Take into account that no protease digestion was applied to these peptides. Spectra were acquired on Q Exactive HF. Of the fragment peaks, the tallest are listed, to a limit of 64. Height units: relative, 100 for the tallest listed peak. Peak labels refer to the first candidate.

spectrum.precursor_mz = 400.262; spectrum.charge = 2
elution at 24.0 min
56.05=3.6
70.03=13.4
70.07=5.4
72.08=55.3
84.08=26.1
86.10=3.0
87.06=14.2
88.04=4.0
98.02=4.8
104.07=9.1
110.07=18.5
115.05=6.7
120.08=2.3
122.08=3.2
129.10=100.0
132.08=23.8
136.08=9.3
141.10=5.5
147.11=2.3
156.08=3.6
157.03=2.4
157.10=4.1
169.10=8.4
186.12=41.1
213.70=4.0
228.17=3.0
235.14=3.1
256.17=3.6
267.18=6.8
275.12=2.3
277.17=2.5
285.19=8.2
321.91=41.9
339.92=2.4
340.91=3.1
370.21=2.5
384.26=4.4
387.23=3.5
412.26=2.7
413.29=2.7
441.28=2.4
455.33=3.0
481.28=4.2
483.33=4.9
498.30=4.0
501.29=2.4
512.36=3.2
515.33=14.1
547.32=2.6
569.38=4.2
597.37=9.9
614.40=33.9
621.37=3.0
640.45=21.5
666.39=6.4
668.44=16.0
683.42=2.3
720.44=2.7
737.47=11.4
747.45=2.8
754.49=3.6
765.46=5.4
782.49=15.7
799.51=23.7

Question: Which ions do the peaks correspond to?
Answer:
* 132.08 = y1 +N-(amid)
* 387.23 = y4 +VGV
* 515.33 = y5 +K
* 614.40 = y6 +V
* 186.12 = b2 +GK
* 285.19 = b3 +V
* 413.29 = b4 +K
* 512.36 = b5 +V
* 569.38 = b6 +G
* 668.44 = b7 +V
* 115.05 = y1-NH3
* 370.21 = y4-NH3
* 498.30 = y5-NH3
* 597.37 = y6-NH3
* 169.10 = b2-NH3
* 267.18 = b3-H2O
* 640.45 = a7
* 799.51 = p
* 256.17 = VGV internal
* 384.26 = VKVG internal
* 455.33 = KVKV internal
* 72.08 = immonium V
* 84.08 = immonium K-NH3
* 87.06 = immonium N

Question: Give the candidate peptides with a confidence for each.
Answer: GKVKVGVN-(amid)
ID confidence: near certain